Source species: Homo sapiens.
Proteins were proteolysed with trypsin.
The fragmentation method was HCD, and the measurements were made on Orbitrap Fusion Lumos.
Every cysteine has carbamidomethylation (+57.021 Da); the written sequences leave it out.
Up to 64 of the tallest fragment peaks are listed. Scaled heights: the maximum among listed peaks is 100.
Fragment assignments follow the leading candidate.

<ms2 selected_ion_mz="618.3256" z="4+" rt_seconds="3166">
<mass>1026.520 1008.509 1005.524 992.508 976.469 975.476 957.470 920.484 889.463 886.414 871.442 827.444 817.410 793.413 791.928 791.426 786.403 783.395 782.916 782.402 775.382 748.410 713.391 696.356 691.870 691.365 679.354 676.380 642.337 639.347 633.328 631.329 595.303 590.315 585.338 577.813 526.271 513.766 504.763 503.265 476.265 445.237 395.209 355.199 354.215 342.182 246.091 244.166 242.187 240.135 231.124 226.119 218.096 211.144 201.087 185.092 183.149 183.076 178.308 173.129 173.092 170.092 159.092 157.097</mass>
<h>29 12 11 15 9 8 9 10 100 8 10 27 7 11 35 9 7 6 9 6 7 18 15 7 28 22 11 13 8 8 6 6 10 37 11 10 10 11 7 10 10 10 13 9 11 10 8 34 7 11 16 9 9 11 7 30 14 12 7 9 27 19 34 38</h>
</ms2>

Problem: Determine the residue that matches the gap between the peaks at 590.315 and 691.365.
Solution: Subtraction gives 101.050, which matches the residue mass of threonine (T) (101.048).

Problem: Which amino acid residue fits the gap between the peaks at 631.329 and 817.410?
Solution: The separation is 186.081, consistent with tryptophan (W) at residue mass 186.079.

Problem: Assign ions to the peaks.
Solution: 590.315 y6, 691.365 y7, 889.463 y9, 445.237 y9^2+, 1026.520 y10, 513.766 y10^2+, 577.813 y11^2+, 642.337 y12^2+, 691.870 y13^2+, 748.410 y14^2+, 791.928 y15^2+, 827.444 y16^2+, 920.484 y17^2+, 992.508 y19^2+, 786.403 y22^3+, 242.187 b2, 631.329 b6, 817.410 b7, 975.476 b9, 791.426 b14^2+, 871.442 y9-18, 1008.509 y10-18, 504.763 y10-18^2+, 633.328 y12-18^2+, 782.916 y15-18^2+, 957.470 b9-18, 782.402 b14-18^2+, 157.097 int(PS-28), 173.092 int(TA), 185.092 int(PS), 218.096 int(NM-28), 246.091 int(NM), 159.092 immonium W

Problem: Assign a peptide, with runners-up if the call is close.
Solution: IKNMGSWASLVQ(deam)KHPTTPSSTAK
Probability: 0.98

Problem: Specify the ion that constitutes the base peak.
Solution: What appears at m/z 889.463 is y9, namely the last 9 residues (PTTPSSTAK), charge 1+.